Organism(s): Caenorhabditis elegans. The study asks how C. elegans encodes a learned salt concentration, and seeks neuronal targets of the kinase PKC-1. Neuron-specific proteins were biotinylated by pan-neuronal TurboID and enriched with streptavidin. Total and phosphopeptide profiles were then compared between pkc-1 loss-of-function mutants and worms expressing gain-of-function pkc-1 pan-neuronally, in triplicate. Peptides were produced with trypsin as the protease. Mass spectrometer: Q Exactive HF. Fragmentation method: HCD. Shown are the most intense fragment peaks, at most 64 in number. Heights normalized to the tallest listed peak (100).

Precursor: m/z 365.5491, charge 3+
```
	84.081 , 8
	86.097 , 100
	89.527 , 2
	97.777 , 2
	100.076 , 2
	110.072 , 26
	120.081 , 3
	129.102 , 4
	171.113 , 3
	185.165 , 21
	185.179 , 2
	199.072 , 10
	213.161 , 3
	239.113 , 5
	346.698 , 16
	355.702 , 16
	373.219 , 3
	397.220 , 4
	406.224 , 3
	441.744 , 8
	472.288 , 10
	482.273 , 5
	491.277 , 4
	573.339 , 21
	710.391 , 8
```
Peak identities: 373.219 -> y3, 472.288 -> y4, 573.339 -> y5, 710.391 -> y6, 355.702 -> y6++, 406.224 -> y7++, 441.744 -> y8++, 491.277 -> y9++, 213.161 -> b2, 346.698 -> y6-H2O++, 397.220 -> y7-H2O++, 482.273 -> y9-H2O++, 185.165 -> a2, 171.113 -> internal VA, 239.113 -> internal TH, 86.097 -> immonium L/I, 110.072 -> immonium H
Proposed peptides:
  IVATHTVTPR: almost certain, 99%
Mods: none | Bond coverage: 7 of 9 | Protein match: Zinc finger protein syd-9 (syd-9, A0A5E4M3Q4) | Species: Caenorhabditis elegans | Precursor neutral mass: 1093.625 Da | Order not fixed by the main ion series: T8-R10